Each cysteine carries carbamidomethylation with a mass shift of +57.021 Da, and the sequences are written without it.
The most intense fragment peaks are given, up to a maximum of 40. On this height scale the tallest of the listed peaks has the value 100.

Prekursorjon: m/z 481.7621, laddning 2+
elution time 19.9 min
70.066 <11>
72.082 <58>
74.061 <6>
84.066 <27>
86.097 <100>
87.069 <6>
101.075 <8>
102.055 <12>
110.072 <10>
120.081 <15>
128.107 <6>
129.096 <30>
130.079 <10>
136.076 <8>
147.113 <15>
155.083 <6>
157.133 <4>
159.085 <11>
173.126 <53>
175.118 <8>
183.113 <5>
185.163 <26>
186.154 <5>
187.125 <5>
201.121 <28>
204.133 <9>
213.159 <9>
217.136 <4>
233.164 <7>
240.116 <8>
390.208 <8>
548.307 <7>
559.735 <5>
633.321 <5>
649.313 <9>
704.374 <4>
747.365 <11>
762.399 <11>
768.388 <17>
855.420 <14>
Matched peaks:
86.097: immonium L/I
72.082: immonium V
173.126: a2
201.121: b2
147.113: y1
762.399: y7
649.313: y6
74.061: immonium T
183.113: b2-H2O
Candidates, best first:
#1 VTLDATQSK	90%
PTMs: none
Calculated monoisotopic mass: 961.5080 Da
Share of listed intensity explained: 47%
Backbone bonds with an ion: 3 of 8
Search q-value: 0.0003
Precursor neutral mass: 961.510 Da

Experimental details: In terms of species, the sample is from Musa AAB Group. The sample: material: fruit pulp; extract: phenol extraction, ammonium acetate precipitation, tryptic digest. Digestion enzyme: trypsin. Note that the instrument was Q Exactive.